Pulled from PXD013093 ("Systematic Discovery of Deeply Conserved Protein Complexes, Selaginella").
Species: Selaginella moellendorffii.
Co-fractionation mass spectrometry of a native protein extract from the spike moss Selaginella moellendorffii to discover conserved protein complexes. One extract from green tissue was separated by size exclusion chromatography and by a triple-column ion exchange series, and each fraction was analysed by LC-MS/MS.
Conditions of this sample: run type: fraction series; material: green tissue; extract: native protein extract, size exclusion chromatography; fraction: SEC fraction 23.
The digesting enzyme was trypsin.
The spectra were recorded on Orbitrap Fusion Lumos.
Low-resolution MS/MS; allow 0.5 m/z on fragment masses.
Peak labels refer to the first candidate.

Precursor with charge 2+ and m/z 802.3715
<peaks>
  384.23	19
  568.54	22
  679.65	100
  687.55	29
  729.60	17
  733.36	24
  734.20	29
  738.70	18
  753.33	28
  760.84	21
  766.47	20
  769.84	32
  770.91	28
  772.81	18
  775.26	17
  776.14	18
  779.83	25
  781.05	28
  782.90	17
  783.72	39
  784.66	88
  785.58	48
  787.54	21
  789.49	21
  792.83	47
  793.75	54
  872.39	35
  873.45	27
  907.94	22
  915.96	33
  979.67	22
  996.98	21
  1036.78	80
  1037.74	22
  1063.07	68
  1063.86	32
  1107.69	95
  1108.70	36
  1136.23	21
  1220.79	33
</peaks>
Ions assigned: 979.67: y8, 1036.78: y9 +G, 1107.69: y10 +A, 1220.79: y11 +L, 679.65: y12^2 +H, 753.33: y13^2 +F, 384.23: b3 +VFH, 568.54: b5 +LA, 793.75: prec-H2O^2, 1037.74: y9 M+1, 1108.70: y10 M+1
Sequence: VFHLAGSDEQESER (prob. 0.90)
Calculated mass: 1602.7274 Da; Mass error: +0.6 ppm; Intensity explained: 37%; Cleavages seen: 6 of 13; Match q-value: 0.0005; Neutral mass: 1602.728 Da; Residues whose order the peaks leave open: S7-R14